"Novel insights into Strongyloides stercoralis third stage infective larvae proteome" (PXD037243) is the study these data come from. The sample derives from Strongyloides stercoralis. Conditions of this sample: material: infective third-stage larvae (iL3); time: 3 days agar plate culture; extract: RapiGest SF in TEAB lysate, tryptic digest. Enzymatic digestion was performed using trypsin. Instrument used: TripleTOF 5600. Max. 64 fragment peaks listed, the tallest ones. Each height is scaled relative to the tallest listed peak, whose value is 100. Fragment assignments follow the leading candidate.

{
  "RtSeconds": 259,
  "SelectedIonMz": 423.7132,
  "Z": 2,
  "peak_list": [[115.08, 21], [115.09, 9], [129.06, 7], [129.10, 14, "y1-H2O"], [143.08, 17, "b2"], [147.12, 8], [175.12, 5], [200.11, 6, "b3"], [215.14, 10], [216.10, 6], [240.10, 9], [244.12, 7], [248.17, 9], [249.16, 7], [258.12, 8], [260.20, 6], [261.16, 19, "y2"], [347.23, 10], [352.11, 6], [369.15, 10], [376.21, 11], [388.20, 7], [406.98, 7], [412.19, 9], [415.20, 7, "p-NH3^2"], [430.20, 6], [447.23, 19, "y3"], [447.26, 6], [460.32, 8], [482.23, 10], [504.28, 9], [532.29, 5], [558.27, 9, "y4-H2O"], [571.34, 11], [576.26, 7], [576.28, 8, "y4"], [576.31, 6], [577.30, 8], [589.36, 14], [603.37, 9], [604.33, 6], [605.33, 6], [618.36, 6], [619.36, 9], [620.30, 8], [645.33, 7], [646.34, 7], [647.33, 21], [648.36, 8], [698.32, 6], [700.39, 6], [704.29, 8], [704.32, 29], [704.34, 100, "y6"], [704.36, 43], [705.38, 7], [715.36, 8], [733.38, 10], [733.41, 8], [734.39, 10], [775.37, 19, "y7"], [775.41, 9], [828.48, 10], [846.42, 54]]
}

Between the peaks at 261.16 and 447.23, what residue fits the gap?
The residue mass of tryptophan (W) is 186.08, which matches the gap of 186.07.

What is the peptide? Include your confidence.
{"AAGAEWNK": 0.99}

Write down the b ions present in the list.
b2 and b3.

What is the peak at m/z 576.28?
The ion y4 gives the peak at m/z 576.28; it corresponds to the last 4 residues (EWNK), charge 1+.

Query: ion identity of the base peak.
The ion y6 accounts for m/z 704.34: the last 6 residues (GAEWNK), charge 1+.